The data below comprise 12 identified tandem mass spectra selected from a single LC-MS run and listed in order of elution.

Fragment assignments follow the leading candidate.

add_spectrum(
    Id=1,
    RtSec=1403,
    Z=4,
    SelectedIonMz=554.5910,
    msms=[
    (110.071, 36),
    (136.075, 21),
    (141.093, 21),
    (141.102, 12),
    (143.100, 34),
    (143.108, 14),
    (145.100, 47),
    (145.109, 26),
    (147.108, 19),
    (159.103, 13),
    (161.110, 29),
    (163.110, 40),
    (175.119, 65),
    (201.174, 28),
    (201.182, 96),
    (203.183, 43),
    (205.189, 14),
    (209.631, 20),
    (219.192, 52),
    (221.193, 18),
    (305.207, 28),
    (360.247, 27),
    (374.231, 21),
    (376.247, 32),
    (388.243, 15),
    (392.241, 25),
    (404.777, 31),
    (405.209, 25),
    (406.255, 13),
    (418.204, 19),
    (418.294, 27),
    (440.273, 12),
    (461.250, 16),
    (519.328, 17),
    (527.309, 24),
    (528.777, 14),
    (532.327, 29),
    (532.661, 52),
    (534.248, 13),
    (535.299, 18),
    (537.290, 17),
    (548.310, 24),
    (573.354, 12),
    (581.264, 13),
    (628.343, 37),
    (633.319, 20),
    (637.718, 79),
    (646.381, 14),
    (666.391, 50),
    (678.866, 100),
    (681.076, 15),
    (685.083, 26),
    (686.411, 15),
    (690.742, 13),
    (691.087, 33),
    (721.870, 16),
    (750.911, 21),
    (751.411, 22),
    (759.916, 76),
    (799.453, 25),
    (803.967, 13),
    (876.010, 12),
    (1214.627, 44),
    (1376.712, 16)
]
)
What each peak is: y1+ (175.119); y3+ (405.209); y4+ (534.248); y5+ (633.319); b1+ (376.247); b2++ (404.777); b4++ (519.328); b10+++ (681.076)
Suggested sequence: (itraq8)-AK(itraq8)TQIK(itraq8)VETER
Assignment confidence: fairly high, 90%
Order taken from the database: T3-Q4, I5-K6, T9-E10

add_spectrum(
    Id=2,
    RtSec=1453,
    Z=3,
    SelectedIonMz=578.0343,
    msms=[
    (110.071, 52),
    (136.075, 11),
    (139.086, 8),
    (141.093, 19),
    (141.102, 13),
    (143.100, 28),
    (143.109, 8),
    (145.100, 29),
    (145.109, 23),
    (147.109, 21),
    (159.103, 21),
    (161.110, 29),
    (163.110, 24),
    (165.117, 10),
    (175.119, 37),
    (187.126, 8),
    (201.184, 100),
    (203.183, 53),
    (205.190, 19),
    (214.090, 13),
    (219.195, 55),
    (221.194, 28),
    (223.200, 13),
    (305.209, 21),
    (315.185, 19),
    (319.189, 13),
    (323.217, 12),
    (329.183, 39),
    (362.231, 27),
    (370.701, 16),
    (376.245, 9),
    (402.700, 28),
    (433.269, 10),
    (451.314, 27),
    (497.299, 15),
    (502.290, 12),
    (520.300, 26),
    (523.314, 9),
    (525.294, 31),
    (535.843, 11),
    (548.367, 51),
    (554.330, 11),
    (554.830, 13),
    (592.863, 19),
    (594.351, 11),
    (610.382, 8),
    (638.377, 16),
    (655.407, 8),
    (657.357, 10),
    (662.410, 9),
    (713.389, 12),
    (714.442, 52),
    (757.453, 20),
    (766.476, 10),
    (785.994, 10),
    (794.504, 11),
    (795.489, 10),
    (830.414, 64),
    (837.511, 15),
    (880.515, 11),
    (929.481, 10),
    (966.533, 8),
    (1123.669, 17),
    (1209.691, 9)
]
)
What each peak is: y1+ (451.314); y2+ (548.367); y3+ (662.410); b1+ (362.231); b2+ (525.294); b3+ (638.377); b4++ (535.843); b5++ (592.863); a2+ (497.299); a3+ (610.382); imm. Y (136.075); tag ion (305.209)
Suggested sequence: (itraq8)-GYLK(itraq8)NPK(itraq8)
Assignment confidence: high, 99%
Order taken from the database: none

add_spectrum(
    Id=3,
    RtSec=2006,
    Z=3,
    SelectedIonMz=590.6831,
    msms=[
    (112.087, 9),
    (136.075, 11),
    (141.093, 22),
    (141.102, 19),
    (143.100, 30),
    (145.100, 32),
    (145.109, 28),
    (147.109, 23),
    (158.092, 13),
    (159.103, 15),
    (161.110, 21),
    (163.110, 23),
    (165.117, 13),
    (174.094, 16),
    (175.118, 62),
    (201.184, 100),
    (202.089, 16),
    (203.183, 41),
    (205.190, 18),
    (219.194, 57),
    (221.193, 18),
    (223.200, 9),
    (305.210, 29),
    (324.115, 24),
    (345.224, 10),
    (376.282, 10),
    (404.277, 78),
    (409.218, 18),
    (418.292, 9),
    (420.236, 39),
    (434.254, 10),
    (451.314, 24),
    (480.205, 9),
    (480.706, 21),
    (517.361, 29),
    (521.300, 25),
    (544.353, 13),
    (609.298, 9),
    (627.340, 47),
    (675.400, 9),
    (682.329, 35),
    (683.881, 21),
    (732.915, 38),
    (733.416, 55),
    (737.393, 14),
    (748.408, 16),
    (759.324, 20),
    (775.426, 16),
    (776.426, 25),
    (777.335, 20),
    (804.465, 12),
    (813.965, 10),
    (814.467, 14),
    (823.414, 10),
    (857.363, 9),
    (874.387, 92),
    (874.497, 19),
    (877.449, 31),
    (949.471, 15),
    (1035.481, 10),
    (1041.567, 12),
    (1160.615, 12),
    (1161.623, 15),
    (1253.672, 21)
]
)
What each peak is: y1+ (175.118); y3+ (409.218); y5+ (609.298); y6++ (521.300); y8+ (1253.672); y8++ (627.340); y9++ (683.881); b1+ (404.277); b2+ (517.361); y1-NH3+ (158.092); a1+ (376.282); internal DK(itraq8)AE (748.408); imm. R-NH3 (112.087); imm. Y (136.075); tag ion (305.210)
Suggested sequence: (itraq8)-VIPDK(itraq8)AEAYR
Assignment confidence: high, 99%
Protein match: Uncharacterized protein (CAMPLR22A2D_LOCUS4495, A0A7H4LMN1) | Position in protein: 291-300 | Order taken from the database: P3-D4, A6-E7, A8-Y9

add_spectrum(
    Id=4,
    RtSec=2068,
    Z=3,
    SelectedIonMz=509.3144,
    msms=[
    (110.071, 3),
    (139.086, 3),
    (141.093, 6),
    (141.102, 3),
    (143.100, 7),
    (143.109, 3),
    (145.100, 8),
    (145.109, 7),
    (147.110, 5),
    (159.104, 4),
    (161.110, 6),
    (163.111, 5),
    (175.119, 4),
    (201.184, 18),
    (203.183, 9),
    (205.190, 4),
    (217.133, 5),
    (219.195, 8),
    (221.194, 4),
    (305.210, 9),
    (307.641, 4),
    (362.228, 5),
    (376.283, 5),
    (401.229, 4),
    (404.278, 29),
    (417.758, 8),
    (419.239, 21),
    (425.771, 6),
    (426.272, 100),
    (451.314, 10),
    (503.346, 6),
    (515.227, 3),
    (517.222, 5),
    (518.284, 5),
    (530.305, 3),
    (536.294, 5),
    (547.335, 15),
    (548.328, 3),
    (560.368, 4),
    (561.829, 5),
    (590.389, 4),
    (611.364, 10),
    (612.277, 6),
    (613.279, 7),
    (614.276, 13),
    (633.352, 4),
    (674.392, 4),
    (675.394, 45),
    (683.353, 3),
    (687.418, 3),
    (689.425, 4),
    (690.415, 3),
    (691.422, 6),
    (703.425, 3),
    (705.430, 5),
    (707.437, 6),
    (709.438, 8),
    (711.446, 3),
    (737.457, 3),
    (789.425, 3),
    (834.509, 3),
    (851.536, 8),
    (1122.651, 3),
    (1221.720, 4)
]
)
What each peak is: y1+ (451.314); y4+ (851.536); y4++ (426.272); y7+ (1122.651); y7++ (561.829); b1+ (404.278); b2+ (503.346); b3+ (560.368); b4+ (675.394); y2-NH3+ (590.389); y3-NH3+ (737.457); y4-NH3+ (834.509); y4-NH3++ (417.758); a1+ (376.283); internal PFR (401.229); tag ion (305.210)
Suggested sequence: (itraq8)-VVGDPFRK(itraq8)
Assignment confidence: high, 98%
Order taken from the database: P5-R7

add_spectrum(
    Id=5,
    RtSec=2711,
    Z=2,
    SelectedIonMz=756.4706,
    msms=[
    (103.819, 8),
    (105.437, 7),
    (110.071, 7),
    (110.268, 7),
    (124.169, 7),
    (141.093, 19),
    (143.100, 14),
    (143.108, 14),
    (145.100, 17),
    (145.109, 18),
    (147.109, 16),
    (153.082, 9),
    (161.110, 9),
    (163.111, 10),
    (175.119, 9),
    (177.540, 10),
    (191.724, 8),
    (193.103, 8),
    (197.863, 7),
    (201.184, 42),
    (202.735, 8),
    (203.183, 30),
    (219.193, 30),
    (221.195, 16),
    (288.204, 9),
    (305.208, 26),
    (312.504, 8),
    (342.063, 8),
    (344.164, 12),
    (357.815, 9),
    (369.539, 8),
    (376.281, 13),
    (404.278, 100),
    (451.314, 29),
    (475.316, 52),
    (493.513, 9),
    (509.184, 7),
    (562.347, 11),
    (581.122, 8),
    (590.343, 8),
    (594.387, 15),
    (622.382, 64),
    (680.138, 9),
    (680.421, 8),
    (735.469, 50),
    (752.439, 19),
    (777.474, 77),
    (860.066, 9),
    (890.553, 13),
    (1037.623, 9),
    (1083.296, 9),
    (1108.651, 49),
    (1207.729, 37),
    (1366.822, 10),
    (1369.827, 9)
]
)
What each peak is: y1+ (451.314); y3+ (680.421); y4+ (777.474); y5+ (890.553); y6+ (1037.623); y7+ (1108.651); b1+ (404.278); b2+ (475.316); b3+ (622.382); b4+ (735.469); y2-NH3+ (562.347); a1+ (376.281); a3+ (594.387); tag ion (305.208)
Suggested sequence: (itraq8)-VAFIPTQK(itraq8)
Assignment confidence: high, 99%
Order taken from the database: T6-Q7

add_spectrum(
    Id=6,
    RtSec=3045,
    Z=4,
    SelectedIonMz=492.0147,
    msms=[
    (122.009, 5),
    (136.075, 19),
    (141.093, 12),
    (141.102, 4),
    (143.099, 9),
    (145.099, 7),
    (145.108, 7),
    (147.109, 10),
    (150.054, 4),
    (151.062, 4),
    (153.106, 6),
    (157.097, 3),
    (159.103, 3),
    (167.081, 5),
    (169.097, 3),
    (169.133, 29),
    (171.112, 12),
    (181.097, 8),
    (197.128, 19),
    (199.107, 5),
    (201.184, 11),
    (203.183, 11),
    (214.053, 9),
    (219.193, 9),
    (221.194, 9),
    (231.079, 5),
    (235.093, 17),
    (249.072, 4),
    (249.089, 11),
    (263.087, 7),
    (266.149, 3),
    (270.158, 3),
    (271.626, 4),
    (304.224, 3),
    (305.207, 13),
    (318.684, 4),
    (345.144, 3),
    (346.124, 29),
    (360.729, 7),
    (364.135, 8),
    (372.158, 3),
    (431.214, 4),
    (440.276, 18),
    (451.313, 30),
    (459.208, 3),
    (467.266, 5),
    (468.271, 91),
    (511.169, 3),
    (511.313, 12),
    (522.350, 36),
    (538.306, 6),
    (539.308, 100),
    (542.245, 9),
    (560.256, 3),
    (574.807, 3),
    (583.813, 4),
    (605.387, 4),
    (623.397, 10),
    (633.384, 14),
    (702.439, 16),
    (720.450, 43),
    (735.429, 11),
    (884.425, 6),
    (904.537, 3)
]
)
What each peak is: y1+ (451.313); y2+ (522.350); y3+ (623.397); y4+ (720.450); y4++ (360.729); b1+ (468.271); b2+ (539.308); b4+ (735.429); b5+ (884.425); y3-H2O+ (605.387); y4-H2O+ (702.439); y6-CH4SO+ (904.537); a1+ (440.276); a2+ (511.313); internal AP-CO (141.102); internal AP (169.097); internal PV-CO (169.133); internal PT-CO (171.112); internal PT-H2O (181.097); internal PV (197.128); internal PT (199.107); internal TM(ox)-H2O (231.079); internal C(mmts)I-CO (235.093); internal VC(mmts) (249.072); internal TM(ox) (249.089); internal C(mmts)I (263.087); internal PVC(mmts) (346.124); internal C(mmts)IT (364.135); internal PVC(mmts)I (459.208); internal C(mmts)ITM(ox) (511.169); internal PVC(mmts)IT (560.256); imm. Y (136.075); tag ion (305.207)
Suggested sequence: (itraq8)-YAPVC(mmts)ITM(ox)PTAK(itraq8)
Assignment confidence: high, 99%
Order taken from the database: P3-V4, I6-M8

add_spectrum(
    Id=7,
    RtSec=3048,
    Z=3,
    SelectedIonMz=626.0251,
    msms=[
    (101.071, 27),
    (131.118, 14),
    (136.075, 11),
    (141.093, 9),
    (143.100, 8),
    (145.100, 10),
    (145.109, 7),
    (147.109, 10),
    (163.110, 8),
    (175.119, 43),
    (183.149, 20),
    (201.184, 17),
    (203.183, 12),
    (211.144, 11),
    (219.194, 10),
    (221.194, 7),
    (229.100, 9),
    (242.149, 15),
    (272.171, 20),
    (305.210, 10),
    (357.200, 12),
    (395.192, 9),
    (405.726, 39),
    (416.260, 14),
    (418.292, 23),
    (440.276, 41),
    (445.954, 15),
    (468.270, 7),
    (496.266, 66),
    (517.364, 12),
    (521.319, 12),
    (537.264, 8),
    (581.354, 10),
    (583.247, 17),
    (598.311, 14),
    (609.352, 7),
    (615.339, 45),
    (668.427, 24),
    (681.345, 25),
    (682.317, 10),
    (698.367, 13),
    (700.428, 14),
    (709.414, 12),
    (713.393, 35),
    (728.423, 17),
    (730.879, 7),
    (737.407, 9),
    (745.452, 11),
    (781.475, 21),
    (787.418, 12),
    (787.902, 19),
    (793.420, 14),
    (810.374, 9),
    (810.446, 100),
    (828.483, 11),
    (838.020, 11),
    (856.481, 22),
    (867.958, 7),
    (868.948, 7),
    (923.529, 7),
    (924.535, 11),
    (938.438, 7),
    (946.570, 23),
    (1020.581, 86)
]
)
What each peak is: y1+ (175.119); y4+ (416.260); y7+ (713.393); y7++ (357.200); y8+ (810.446); y8++ (405.726); y9+ (923.529); y10+ (1020.581); b2+ (615.339); b3+ (728.423); b4+ (856.481); y8-NH3+ (793.420); a3+ (700.428); internal AAV (242.149); internal PPAE (395.192); internal PPAEAA (537.264); imm. Q (101.071); imm. Y (136.075); tag ion (305.210)
Suggested sequence: (itraq8)-FYLQPLPPAEAAVR
Assignment confidence: high, 99%
Order taken from the database: F1-Y2, P8-E10, A11-V13

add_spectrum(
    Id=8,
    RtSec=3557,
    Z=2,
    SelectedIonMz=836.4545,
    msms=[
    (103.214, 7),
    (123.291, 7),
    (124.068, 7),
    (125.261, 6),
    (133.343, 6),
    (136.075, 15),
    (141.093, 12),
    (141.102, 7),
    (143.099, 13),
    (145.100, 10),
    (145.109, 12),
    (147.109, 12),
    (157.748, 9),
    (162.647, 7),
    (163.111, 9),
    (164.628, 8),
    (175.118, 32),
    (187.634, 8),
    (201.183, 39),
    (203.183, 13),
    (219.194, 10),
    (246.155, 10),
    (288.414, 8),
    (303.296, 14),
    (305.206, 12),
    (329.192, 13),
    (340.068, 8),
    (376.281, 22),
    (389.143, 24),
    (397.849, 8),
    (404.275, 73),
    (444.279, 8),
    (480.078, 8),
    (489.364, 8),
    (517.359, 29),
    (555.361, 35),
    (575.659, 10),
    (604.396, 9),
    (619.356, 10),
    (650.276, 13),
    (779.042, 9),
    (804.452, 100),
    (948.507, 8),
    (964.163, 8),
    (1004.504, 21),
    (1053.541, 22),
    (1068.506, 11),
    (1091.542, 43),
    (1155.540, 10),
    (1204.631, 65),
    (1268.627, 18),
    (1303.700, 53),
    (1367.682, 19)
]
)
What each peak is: y1+ (175.118); y2+ (246.155); y5+ (619.356); y9+ (1068.506); y10+ (1155.540); y11+ (1268.627); b1+ (404.275); b2+ (517.359); b3+ (604.396); b7+ (1053.541); y3-CH4SO+ (329.192); y5-CH4SO+ (555.361); y10-CH4SO+ (1091.542); y11-CH4SO+ (1204.631); a1+ (376.281); a2+ (489.364); parent-CH4SO++ (804.452); imm. Y (136.075)
Suggested sequence: (itraq8)-VLSGYNDIIM(ox)AR
Assignment confidence: high, 99%
Order taken from the database: G4-D7, I8-M10

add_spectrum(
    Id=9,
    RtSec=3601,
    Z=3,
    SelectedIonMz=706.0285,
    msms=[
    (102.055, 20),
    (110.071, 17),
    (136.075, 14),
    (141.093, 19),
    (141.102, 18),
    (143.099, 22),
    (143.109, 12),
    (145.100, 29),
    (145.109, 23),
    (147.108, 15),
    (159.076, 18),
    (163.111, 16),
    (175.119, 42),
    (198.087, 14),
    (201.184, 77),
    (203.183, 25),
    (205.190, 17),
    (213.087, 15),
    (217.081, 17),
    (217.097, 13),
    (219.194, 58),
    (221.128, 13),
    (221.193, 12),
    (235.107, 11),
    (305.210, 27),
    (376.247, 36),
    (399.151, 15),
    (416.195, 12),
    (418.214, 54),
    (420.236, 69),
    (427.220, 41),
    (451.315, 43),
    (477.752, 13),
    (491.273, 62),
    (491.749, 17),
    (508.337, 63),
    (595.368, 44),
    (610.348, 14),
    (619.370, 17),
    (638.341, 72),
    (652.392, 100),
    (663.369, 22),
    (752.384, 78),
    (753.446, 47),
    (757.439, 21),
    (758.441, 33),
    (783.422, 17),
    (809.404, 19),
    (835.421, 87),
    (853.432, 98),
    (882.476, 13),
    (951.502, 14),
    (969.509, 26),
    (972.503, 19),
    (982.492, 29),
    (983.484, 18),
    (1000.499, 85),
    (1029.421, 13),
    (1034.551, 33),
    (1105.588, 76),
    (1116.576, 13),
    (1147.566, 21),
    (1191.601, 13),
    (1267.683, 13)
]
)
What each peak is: y1+ (451.315); y2+ (508.337); y3+ (595.368); y4+ (652.392); y6+ (882.476); y7+ (969.509); y8+ (1116.576); b1+ (420.236); b2+ (491.273); b3+ (638.341); b4+ (752.384); b5+ (853.432); b6+ (1000.499); b7+ (1147.566); y7-H2O+ (951.502); b5-H2O+ (835.421); b6-H2O+ (982.492); a3+ (610.348); a6+ (972.503); internal TG (159.076); internal SE (217.081); internal FS-H2O (217.097); internal FS (235.107); imm. E (102.055); tag ion (305.210)
Suggested sequence: (itraq8)-DAFNTFFSETGSGK(itraq8)
Assignment confidence: high, 99%
Order taken from the database: E9-T10

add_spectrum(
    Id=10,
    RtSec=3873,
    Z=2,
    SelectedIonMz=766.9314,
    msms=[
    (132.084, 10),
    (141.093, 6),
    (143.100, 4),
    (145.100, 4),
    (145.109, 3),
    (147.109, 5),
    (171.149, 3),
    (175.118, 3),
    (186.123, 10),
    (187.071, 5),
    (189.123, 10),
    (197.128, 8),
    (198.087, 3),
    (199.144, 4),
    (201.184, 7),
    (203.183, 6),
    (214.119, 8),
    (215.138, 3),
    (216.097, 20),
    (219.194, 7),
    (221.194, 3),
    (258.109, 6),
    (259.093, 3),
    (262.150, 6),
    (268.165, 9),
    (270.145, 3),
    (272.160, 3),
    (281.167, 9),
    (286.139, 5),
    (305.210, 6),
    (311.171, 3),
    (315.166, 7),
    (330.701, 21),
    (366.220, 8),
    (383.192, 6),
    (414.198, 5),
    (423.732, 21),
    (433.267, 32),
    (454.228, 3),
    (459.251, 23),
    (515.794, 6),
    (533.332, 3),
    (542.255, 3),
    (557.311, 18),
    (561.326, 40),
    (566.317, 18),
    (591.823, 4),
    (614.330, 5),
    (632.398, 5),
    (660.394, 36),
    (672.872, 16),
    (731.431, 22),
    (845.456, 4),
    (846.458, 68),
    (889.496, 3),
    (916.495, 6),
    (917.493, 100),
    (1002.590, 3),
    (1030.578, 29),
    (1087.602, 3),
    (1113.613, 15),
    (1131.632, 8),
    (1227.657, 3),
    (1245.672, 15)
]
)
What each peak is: y2+ (189.123); b1+ (433.267); b2+ (561.326); b3+ (660.394); b4+ (731.431); b5+ (846.458); b6+ (917.493); b7+ (1030.578); b8+ (1131.632); b9+ (1245.672); b8-H2O+ (1113.613); b9-H2O+ (1227.657); a2+ (533.332); a3+ (632.398); a6+ (889.496); internal VV-CO (171.149); internal NV-CO (186.123); internal AD (187.071); internal LT-H2O (197.128); internal TN-H2O (198.087); internal VV (199.144); internal NV (214.119); internal LT (215.138); internal TN (216.097); internal ADA (258.109); internal VAD (286.139); internal TNV (315.166); internal QVAD (414.198); tag ion (305.210)
Suggested sequence: (itraq8)-QQVADALTNVVA
Assignment confidence: high, 99%
Order taken from the database: V11-A12

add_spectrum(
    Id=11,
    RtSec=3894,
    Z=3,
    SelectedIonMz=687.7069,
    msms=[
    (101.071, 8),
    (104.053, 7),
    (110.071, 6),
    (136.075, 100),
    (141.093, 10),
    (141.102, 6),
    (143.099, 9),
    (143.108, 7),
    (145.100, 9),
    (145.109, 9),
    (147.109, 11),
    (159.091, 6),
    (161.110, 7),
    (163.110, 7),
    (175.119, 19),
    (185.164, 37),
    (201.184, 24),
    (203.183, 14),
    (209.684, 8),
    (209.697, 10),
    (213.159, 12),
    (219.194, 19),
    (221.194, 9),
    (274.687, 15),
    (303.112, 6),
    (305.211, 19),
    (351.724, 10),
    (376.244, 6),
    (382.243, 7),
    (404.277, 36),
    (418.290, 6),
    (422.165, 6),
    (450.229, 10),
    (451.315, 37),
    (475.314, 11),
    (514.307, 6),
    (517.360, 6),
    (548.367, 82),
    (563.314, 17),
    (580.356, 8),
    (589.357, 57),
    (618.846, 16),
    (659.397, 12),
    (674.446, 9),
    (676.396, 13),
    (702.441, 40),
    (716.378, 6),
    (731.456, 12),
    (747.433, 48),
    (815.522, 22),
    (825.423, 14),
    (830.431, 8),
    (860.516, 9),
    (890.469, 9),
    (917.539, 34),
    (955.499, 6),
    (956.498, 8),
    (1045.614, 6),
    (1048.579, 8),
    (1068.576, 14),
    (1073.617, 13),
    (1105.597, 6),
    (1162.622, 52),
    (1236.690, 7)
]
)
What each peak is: y1+ (451.315); y2+ (548.367); y2++ (274.687); y4+ (825.423); b1+ (404.277); b2+ (475.314); b3+ (589.357); b4+ (702.441); b5+ (815.522); b8+ (1073.617); b9+ (1236.690); y3-NH3+ (659.397); a4+ (674.446); internal SGNY (422.165); imm. Q (101.071); imm. Y (136.075); tag ion (305.211)
Suggested sequence: (itraq8)-VANILSGNYC(mmts)QPK(itraq8)
Assignment confidence: high, 99%
Order taken from the database: S6-N8, C10-Q11

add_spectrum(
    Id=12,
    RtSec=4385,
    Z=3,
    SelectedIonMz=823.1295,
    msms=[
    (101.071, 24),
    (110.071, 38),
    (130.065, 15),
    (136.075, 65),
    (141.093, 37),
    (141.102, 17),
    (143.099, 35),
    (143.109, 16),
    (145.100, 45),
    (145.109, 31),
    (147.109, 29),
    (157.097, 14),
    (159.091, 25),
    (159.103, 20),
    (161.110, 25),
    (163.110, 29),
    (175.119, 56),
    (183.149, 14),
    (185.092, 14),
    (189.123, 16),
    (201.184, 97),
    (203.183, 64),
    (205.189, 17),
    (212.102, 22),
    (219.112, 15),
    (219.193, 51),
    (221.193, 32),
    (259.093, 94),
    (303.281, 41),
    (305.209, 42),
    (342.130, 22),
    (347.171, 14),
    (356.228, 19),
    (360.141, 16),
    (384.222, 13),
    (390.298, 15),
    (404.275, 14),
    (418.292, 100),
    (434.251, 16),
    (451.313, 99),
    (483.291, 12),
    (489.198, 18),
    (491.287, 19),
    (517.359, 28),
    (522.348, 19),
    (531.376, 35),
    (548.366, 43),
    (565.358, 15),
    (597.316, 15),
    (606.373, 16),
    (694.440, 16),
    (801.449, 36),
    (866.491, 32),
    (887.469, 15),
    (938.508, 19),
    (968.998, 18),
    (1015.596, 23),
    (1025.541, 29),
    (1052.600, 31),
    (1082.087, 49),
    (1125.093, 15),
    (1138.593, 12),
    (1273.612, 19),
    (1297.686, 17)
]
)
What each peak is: y1+ (451.313); y7++ (606.373); y11++ (801.449); y13++ (887.469); y14++ (968.998); y15++ (1025.541); b1+ (418.292); b2+ (531.376); b3+ (694.440); b5+ (866.491); a1+ (390.298); imm. Q (101.071); imm. Y (136.075); tag ion (305.209)
Suggested sequence: (itraq8)-ILYGDGAFDRYLSQIK(itraq8)
Assignment confidence: fairly high, 90%
Order taken from the database: G4-D5, G6-D9, R10-I15

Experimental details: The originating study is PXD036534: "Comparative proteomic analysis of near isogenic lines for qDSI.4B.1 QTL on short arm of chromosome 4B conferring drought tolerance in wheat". The sample comes from Triticum aestivum. Experimental condition: strain: near-isogenic line pair qDSI.4B.1-8; material: flag leaf; time: 7 days after anthesis; fraction: 8. Digestion of the proteins employed trypsin. Acquired on Q Exactive HF.